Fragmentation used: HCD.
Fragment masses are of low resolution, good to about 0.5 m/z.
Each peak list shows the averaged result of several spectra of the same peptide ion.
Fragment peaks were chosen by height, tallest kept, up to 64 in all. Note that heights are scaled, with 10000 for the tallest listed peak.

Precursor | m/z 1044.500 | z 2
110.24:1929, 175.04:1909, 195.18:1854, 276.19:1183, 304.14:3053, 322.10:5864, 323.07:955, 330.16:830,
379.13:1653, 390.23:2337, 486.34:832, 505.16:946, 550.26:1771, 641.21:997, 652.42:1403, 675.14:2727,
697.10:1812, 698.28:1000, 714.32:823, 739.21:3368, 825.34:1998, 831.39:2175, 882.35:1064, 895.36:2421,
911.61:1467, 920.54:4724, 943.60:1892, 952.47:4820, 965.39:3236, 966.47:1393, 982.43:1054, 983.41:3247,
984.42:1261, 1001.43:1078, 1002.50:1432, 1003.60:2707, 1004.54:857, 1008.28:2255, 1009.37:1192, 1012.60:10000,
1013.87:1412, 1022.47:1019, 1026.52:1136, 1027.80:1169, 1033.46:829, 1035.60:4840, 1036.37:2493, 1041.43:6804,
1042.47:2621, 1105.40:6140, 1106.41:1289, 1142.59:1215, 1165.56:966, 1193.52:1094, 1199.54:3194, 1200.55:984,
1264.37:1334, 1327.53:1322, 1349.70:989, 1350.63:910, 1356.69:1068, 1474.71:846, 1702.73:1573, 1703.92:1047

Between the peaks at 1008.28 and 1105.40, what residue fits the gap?
The gap comes to 97.12. The residue that fits is proline (P), residue mass 97.05.

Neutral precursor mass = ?
With 1.00728 as the proton mass, (m/z − 1.00728) × 2 = 2086.985 Da.

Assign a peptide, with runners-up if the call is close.
ALHGGNFQGTPIGVSM(+15.99)DNTR
Certainty: confident, 99%

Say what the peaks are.
175.04 y(1) | 276.19 y(2) | 304.14 b(3)-H2O | 322.10 b(3) | 379.13 b(4) | 390.23 y(3) | 505.16 y(4) | 550.26 b(6) | 739.21 y(6) | 825.34 b(8) | 882.35 b(9) | 895.36 y(8) | 952.47 y(18)²⁺ | 965.39 b(10)-H2O | 966.47 b(10)-H2O isotope | 983.41 b(10) | 984.42 b(10) isotope | 1008.28 y(9) | 1009.37 y(9) isotope | 1035.60 p-H2O²⁺ | 1105.40 y(10) | 1106.41 y(10) isotope | 1165.56 a(12) | 1193.52 b(12) | 1349.70 b(14) | 1350.63 b(14) isotope

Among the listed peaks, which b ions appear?
b3, b4, b6, b8, b9, b10, b12 and b14.